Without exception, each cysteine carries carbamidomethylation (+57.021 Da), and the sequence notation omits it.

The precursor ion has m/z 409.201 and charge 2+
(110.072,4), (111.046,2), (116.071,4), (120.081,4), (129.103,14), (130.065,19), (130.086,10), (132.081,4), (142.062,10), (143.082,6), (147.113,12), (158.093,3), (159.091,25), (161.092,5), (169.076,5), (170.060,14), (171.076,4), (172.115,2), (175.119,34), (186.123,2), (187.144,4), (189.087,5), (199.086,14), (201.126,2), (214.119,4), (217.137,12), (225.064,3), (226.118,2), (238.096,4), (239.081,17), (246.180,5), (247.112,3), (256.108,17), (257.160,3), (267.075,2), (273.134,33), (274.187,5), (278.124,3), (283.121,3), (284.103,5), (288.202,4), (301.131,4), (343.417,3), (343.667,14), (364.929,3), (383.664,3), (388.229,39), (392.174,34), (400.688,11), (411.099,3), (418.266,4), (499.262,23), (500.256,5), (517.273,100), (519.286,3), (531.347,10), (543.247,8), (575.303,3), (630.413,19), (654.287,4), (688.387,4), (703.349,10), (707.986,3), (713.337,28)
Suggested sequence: NWQ[+0.9840]NVR
Match confidence: secure, 98%
Close rivals: none
Modified residues: deamidation on Q3 | Monoisotopic mass: 816.3879 Da | Share of listed intensity explained: 47% | From protein: Large ribosomal subunit protein uL1 (RPL10A, P62906) | Organism: Homo sapiens | Observed mass: 816.387 Da | Residues whose order the peaks leave open: none
Marked peaks: y1-NH3 = 158.093, imm W = 159.091, y1 = 175.119, int(NV-CO) = 186.123, int(NV) = 214.119, y2-NH3 = 257.160, a2 = 273.134, y2 = 274.187, b2-H2O = 283.121, b2-NH3 = 284.103, b2 = 301.131, y5-NH3²⁺ = 343.667, y3 = 388.229, precursor-NH3²⁺ = 400.688, y4-H2O = 499.262, y4 = 517.273, y5 = 703.349

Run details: The sample material stems from Homo sapiens. Cleaved with trypsin. The experiment used HCD for fragmentation.